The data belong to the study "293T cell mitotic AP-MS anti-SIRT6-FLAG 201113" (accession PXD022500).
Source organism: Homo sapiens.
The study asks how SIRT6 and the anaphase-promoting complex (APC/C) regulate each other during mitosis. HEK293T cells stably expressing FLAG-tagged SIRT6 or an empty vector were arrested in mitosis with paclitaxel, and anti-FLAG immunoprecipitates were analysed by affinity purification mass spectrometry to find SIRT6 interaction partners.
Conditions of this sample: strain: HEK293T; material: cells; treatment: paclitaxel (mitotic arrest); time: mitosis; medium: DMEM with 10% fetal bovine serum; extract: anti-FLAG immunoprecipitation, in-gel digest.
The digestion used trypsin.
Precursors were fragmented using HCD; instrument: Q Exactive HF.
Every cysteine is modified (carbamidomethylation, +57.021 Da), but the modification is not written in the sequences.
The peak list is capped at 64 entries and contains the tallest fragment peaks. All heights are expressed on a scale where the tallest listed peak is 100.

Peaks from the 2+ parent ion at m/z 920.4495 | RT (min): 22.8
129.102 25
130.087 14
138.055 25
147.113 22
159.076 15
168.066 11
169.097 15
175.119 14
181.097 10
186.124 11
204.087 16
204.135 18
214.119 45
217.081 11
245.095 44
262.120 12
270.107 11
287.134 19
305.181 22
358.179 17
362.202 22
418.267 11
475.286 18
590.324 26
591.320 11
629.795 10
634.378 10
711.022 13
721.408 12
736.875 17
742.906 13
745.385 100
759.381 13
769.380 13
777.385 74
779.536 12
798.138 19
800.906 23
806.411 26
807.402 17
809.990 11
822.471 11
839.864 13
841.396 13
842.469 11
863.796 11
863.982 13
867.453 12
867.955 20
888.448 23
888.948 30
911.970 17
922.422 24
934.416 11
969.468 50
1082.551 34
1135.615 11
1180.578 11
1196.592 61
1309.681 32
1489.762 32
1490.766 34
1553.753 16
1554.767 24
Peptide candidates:
1. TGQPM(ox)INLYTDRETGK (prob. 99%)
Molecular formula: C77H126N22O28S; Calculated monoisotopic mass: 1838.8833 Da; Precursor error: +0.6 ppm; Explained intensity: 54%; Taxon: Homo sapiens; Measured neutral mass: 1838.884 Da
Fragment matches:
y1-18 129.102
y1-17 130.087
y1 147.113
b2 159.076
y2-18 186.124
y2 204.135
b3-17 270.107
b3 287.134
y3 305.181
internal PM(ox)I 358.179
y5 590.324
y13-64^2 745.385
y13^2 777.385
y7 806.411
p-64^2 888.448
p-64^2 13C 888.948
y8 969.468
y9 1082.551
y10 1196.592
y11 1309.681
y13-64 1489.762
y13-64 13C 1490.766
y13 1553.753
y13 13C 1554.767